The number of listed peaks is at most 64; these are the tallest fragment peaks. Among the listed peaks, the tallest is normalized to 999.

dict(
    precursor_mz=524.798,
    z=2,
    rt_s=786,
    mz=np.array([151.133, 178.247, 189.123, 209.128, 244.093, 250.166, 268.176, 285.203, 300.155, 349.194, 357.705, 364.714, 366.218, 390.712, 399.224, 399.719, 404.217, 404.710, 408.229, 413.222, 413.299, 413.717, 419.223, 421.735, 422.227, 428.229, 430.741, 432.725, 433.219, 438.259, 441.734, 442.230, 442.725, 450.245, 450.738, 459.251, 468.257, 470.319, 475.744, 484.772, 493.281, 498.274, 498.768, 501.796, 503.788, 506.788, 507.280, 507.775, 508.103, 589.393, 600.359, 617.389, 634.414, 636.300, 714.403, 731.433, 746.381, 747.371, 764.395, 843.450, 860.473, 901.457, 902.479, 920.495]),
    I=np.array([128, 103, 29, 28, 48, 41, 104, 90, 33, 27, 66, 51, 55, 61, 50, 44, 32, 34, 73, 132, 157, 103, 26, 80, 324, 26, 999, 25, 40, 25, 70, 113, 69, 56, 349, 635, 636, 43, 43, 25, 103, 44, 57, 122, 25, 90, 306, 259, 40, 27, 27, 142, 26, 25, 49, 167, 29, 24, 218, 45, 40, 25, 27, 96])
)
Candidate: KRKGFNEGL
Conf.: 0.99
PTMs: none
Molecular formula: C46H77N15O13
Intensity explained: 56%
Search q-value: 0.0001
Precursor neutral mass: 1047.581 Da
Order not shown by the fragments: none
Marked peaks: 189.12 = y2; 636.30 = y6; 764.40 = y7; 920.50 = y8; 285.20 = b2; 413.30 = b3; 470.32 = b4; 617.39 = b5; 731.43 = b6; 366.22 = b6++; 860.47 = b7; 430.74 = b7++; 459.25 = b8++; 300.16 = y3-H2O; 746.38 = y7-H2O; 747.37 = y7-NH3; 902.48 = y8-H2O; 268.18 = b2-NH3; 600.36 = b5-NH3; 714.40 = b6-NH3; 357.71 = b6-NH3++; 843.45 = b7-NH3; 421.74 = b7-H2O++; 422.23 = b7-NH3++; 450.25 = b8-H2O++; 450.74 = b8-NH3++; 589.39 = a5; 244.09 = internal NE

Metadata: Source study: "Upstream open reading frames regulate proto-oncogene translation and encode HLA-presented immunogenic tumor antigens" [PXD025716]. Species of origin: Homo sapiens. Recorded for this sample: material: CD34-enriched hematopoietic progenitor cells from mobilized blood; clinical group: benign (no hematological malignancy); extract: HLA class I peptides (W6/32 immunoaffinity); method: nano-LC-MS/MS, Orbitrap Fusion Lumos, CID, positive. Enzyme: none (no digestion step). Fragmented by CID.